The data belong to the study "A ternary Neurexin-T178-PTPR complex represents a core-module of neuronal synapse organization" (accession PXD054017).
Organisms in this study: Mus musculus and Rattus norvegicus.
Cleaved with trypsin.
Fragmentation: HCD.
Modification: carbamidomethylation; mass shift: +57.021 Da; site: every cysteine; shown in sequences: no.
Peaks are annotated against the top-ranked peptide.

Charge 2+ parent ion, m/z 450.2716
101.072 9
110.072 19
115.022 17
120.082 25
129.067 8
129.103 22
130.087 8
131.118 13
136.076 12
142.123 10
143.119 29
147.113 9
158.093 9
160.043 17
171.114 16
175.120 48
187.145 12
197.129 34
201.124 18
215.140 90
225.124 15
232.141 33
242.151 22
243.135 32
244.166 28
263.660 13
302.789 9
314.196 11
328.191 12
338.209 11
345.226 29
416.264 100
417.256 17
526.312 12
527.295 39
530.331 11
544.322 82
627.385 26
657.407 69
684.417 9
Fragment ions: y4 (416.264), a2 (215.140), y5 (544.322), y6 (657.407), y1 (175.120), y5-NH3 (527.295), y2 (232.141), b2 (243.135), internal IG-CO (143.119), y3 (345.226), internal LQ (242.151), internal IG (171.114), b2-H2O (225.124), b3-H2O (338.209), y1-NH3 (158.093), imm. Q (101.072)
Plausible peptides:
- ELLQAIGR [confident, 99%]
Elemental formula: C39H70N12O12
Mass error: +5.6 ppm
Backbone bonds with an ion: 6 of 7